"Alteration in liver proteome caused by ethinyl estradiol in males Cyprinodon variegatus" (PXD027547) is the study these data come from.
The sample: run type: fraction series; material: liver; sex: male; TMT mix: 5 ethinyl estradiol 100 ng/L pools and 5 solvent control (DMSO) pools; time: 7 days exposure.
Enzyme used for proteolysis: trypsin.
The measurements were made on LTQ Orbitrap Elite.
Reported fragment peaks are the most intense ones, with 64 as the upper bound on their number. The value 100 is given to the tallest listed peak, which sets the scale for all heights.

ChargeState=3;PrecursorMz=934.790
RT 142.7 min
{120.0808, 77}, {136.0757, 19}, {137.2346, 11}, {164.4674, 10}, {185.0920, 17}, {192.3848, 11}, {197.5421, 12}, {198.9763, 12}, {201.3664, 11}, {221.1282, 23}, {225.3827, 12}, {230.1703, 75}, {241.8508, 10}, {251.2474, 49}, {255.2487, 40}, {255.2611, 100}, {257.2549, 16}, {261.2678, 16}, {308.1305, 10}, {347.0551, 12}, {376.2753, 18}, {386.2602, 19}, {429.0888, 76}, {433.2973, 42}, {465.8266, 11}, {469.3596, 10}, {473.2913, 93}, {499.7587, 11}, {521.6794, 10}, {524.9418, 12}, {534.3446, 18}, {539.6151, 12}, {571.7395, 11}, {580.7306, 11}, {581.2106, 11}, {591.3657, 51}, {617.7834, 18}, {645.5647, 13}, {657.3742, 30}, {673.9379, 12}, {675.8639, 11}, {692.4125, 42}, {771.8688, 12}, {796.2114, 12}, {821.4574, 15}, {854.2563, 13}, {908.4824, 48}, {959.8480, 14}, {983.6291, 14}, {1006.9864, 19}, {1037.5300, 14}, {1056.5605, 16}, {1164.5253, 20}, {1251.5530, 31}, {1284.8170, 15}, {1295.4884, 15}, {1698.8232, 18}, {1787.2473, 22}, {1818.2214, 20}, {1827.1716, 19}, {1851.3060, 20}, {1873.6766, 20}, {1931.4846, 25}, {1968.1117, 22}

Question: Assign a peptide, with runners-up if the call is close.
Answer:
#1 DK(+229.16)PSGGYDDSFTTFFSETGTGK(+229.16): 0.99

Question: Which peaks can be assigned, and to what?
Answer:
120.08: immonium F
136.08: immonium Y
230.17: whole tag
376.28: y1
433.30: y2
473.29: b2
534.34: y3
591.37: y4
657.37: b4
692.41: y5
821.46: y6
908.48: y7
1164.53: b9
1251.55: b10

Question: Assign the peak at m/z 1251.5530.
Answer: The ion b10 gives the peak at m/z 1251.5530; it corresponds to the first 10 residues (DKPSGGYDDS), charge 1+.

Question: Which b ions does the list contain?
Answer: b2, b4, b9 and b10.